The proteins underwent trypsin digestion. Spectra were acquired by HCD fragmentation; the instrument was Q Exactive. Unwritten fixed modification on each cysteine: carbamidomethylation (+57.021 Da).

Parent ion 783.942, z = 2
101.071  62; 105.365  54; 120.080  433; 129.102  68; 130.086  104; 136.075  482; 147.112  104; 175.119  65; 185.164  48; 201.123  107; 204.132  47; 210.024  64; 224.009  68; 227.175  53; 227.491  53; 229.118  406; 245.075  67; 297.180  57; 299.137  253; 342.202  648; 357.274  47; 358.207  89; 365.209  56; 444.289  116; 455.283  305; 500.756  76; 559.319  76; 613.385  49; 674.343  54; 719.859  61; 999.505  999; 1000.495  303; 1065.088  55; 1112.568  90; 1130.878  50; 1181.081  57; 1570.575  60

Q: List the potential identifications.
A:
1. DLLLLPIDDDVGIR, probability 99%

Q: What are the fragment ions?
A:
- 175.119: y(1)
- 444.289: y(4)
- 559.319: y(5)
- 674.343: y(6)
- 999.505: y(9)
- 229.118: b(2)
- 342.202: b(3)
- 455.283: b(4)
- 201.123: a(2)
- 227.175: int. LL

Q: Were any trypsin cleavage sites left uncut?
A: None were missed.